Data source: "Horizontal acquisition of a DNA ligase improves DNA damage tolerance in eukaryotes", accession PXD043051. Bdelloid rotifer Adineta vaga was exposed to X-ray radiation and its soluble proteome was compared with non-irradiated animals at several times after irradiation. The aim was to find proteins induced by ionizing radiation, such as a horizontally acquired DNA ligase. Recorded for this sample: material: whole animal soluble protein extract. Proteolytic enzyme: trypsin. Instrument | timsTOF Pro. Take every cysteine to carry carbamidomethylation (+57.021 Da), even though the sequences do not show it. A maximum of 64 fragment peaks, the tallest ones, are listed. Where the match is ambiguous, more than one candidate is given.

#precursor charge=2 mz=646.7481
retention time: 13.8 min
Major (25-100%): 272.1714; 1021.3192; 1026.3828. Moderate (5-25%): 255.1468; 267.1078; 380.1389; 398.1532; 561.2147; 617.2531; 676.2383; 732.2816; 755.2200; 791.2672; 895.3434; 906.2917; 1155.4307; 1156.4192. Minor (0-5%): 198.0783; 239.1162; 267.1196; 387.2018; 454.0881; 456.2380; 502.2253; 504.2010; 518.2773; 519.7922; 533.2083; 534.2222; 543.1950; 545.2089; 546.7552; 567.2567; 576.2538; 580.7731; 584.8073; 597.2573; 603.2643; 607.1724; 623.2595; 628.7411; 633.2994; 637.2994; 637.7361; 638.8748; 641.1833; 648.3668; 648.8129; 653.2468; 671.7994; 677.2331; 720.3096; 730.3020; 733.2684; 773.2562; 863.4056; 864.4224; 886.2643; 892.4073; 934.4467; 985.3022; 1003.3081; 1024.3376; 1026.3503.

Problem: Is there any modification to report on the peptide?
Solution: None to report.

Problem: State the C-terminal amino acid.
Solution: Arginine, written R.

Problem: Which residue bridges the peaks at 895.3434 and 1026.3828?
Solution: Gap: 131.0394 | Match: methionine (M) | Residue mass: 131.0405

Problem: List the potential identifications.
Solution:
1. HEMYDDDDPR (confidence 99%)

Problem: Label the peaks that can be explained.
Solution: y2 (272.1714); y3 (387.2018); y4 (502.2253); y5 (617.2531); y6 (732.2816); y7 (895.3434); y8 (1026.3828); y9 (1155.4307); b2 (267.1078); b3 (398.1532); b4 (561.2147); b5 (676.2383); b6 (791.2672); b7 (906.2917); b8 (1021.3192); y2-NH3 (255.1468); b3-H2O (380.1389); b4-H2O (543.1950); b6-H2O (773.2562); b8-H2O (1003.3081); a2 (239.1162); parent-H2O(2+) (637.7361)

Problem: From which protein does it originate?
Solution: Uncharacterized protein (IZO911_LOCUS5511, A0A813QYA6, Adineta steineri), residues 388 to 397; number of other genes with the same peptide: 4.

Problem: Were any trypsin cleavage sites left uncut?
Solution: Zero.

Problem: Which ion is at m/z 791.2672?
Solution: That's b6 at m/z 791.2672, in other words the first 6 residues (HEMYDD), charge 1+.

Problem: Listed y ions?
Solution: y2, y3, y4, y5, y6, y7, y8 and y9.